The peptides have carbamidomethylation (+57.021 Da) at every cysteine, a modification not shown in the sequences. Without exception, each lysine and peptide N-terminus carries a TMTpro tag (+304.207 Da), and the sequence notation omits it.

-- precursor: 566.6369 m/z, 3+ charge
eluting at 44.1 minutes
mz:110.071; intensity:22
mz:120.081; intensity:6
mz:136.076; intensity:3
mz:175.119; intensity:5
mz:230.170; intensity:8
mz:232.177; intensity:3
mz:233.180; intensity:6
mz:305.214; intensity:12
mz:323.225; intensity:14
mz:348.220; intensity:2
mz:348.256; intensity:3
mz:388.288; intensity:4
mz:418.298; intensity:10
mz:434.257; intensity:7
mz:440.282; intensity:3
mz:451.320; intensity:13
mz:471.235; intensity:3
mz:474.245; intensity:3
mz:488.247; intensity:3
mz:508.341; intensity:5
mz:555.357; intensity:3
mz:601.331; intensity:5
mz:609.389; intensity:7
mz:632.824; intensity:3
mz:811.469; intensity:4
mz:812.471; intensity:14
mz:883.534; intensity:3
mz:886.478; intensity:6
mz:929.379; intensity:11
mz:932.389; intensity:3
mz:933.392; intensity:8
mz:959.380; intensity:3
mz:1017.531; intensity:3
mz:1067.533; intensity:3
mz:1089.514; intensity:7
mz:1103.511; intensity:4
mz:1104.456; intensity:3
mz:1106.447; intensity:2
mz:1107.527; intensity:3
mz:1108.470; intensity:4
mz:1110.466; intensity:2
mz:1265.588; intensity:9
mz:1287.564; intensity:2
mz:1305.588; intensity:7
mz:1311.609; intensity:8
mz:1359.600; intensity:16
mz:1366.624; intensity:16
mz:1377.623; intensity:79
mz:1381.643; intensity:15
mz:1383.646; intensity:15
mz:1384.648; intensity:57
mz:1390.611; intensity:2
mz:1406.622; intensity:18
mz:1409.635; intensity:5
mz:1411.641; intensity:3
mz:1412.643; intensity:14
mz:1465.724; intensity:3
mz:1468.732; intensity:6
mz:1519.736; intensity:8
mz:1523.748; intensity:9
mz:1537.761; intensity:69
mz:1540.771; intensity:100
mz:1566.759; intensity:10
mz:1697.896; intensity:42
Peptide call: none found
Neutral mass: 1696.889 Da

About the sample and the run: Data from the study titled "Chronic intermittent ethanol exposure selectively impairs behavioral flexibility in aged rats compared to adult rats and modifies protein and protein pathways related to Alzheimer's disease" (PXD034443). In terms of species, the sample is from Rattus norvegicus. Recorded for this sample: material: hippocampus; time: aged (70 weeks old at start); tmt mix: ethanol gavage and water gavage rats; fraction: 21. Proteolytic enzyme: trypsin. Instrument used: Q Exactive HF.